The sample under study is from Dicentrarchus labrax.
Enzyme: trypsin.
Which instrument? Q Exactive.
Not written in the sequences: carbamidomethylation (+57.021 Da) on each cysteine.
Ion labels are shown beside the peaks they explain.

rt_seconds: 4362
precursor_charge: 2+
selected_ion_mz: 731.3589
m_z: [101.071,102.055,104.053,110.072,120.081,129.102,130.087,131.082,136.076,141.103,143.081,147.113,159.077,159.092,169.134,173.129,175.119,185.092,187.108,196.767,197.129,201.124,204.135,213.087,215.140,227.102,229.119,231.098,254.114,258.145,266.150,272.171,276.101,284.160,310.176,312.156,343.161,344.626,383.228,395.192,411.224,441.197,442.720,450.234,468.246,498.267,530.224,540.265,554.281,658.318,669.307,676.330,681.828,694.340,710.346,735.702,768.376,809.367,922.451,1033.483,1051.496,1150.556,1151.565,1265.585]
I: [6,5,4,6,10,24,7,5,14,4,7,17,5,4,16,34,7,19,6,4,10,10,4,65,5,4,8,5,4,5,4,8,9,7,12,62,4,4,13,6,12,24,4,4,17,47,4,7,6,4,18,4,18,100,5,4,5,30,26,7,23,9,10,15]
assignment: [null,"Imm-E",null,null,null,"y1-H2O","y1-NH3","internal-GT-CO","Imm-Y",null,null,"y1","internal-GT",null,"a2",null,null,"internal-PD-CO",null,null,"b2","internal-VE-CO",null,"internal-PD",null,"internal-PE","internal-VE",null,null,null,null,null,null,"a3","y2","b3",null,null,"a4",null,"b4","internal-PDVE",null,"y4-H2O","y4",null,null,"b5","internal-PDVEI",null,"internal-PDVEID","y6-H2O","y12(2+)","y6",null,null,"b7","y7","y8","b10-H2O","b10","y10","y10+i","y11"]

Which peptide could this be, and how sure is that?
VPDVEIDPEGTYK [high]

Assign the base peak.
Peak m/z 694.340 -> y6: the last 6 residues (PEGTYK), charge 1+.